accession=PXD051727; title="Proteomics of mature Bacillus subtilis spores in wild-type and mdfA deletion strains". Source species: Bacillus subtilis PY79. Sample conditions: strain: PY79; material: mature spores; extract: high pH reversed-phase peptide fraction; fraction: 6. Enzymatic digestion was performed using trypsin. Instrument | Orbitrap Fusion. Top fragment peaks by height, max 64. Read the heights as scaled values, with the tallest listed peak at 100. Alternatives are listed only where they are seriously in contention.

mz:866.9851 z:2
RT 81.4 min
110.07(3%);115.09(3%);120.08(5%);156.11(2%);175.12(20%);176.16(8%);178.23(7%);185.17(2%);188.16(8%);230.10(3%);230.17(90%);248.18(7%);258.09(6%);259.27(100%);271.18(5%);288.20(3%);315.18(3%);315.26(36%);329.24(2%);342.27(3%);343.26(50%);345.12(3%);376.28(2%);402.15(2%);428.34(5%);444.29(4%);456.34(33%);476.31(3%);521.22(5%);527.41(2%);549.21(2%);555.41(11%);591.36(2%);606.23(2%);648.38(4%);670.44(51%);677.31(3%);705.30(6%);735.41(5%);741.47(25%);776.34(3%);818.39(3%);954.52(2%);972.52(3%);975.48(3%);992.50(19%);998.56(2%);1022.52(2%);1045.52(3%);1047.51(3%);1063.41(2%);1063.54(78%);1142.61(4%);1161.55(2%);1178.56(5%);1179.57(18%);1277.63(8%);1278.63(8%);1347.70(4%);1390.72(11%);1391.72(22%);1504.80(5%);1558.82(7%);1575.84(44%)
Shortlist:
  [TMT6plex]-ILVDAPC[Carbamidomethyl]SGFGVIR - 99%
Modifications: a TMT 6/10/11-plex tag on the N-terminus and carbamidomethylation on C7; Molecular formula: C75[13C]4H130N19[15N]O21S; Precursor error: +0.7 ppm; Share of listed intensity explained: 64%; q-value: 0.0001; Protein match: Probable ribosomal RNA small subunit methyltransferase B (rsmB, P94464); Location: 326-339; Precursor neutral mass: 1731.956 Da; Residues the ladder does not order: P6-C7, G11-V12
Annotated peaks: 175.12 (y(1)); 288.20 (y(2)); 444.29 (y(4)); 591.36 (y(5)); 648.38 (y(6)); 735.41 (y(7)); 992.50 (y(9)); 1063.54 (y(10)); 1178.56 (y(11)); 1277.63 (y(12)); 1390.72 (y(13)); 343.26 (b(1)); 456.34 (b(2)); 555.41 (b(3)); 670.44 (b(4)); 741.47 (b(5)); 998.56 (b(7)); 1142.61 (b(9)); 271.18 (y(2)-NH3); 975.48 (y(9)-NH3); 1045.52 (y(10)-H2O); 315.26 (a(1)); 428.34 (a(2)); 527.41 (a(3)); 230.10 (int. PC[Carbamidomethyl]-CO); 258.09 (int. PC[Carbamidomethyl]); 345.12 (int. PC[Carbamidomethyl]S); 402.15 (int. PC[Carbamidomethyl]SG); 549.21 (int. PC[Carbamidomethyl]SGF); 606.23 (int. PC[Carbamidomethyl]SGFG); 120.08 (imm F); 230.17 (cleaved tag); 1278.63 (y(12) M+1)